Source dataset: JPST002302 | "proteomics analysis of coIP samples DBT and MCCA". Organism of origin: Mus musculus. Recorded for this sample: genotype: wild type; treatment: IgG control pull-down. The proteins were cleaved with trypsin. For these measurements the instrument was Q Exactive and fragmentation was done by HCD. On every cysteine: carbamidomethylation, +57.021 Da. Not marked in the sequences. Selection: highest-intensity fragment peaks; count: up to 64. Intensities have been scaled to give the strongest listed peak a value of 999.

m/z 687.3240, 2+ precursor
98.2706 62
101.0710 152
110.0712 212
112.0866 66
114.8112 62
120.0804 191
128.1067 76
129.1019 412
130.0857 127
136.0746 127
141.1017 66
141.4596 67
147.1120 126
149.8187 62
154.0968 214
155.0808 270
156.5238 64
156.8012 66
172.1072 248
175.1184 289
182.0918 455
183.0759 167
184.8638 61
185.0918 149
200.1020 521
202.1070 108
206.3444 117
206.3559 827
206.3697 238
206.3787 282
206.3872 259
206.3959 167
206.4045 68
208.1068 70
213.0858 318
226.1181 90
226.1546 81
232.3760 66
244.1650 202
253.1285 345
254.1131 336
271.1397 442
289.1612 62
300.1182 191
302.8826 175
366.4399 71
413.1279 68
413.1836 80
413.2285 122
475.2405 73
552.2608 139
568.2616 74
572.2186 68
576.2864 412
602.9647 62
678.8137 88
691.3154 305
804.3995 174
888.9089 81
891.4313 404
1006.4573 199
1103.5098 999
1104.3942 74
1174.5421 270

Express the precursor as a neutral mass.
1372.633 Da, where the mass equals 2 times (m/z − 1.00728).

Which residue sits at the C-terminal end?
That is arginine (R).

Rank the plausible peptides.
QAAPDSLDTWNR - almost certain

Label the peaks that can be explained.
a1+ 101.0710
immonium R-NH3 112.0866
a2+ 172.1072
y1+ 175.1184
b2-H2O+ 182.0918
b2-NH3+ 183.0759
internal PD-CO 185.0918
b2+ 200.1020
internal PD 213.0858
b3-H2O+ 253.1285
b3-NH3+ 254.1131
b3+ 271.1397
y2+ 289.1612
internal PDS 300.1182
y3+ 475.2405
y9++ 552.2608
y4+ 576.2864
parent-NH3++ 678.8137
y5+ 691.3154
y6+ 804.3995
y7+ 891.4313
y8+ 1006.4573
y9+ 1103.5098
y10+ 1174.5421

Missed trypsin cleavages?
It has none.

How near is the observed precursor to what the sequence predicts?
The m/z should be 687.3258 in theory, so the error is -2.7 ppm.

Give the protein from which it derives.
Protein prune homolog 2 (Prune2, Q52KR3), residues 1102 to 1113.

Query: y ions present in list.
y1, y2, y3, y4, y5, y6, y7, y8, y9 and y10.